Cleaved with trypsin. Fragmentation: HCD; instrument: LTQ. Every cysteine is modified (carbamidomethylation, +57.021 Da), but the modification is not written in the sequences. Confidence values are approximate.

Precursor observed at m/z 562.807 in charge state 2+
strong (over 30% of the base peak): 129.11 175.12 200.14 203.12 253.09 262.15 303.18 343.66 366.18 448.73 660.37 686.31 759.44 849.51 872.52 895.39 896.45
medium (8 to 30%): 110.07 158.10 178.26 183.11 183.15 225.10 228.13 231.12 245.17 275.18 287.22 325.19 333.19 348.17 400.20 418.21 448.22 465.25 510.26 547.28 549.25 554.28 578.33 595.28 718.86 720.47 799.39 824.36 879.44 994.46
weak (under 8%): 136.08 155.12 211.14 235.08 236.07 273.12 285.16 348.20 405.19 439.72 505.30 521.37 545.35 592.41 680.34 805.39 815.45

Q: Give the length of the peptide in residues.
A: Length: 10 residues.

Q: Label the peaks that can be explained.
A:
y1 +R: 175.12
y2 +S: 262.15
y4 +AD: 448.22
y5 +V: 547.28
y6 +I: 660.37
y7 +V: 759.44
y8 +L: 872.52
b2 +DH: 253.09
b3 +L: 366.18
b4 +V: 465.25
b5 +I: 578.33
b2-18: 235.08
b3-18: 348.17
a2: 225.10
immonium H: 110.07

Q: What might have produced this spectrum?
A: DHLVIVADSR
Confidence in the match: 0.99
Probably mixed in: NLPLHMDGAR (2+, m/z 562.29): b2 228.13, y3 303.18, b3 325.19, y4 418.21, y5 549.25, y6 686.31, y7 799.39, y8 896.45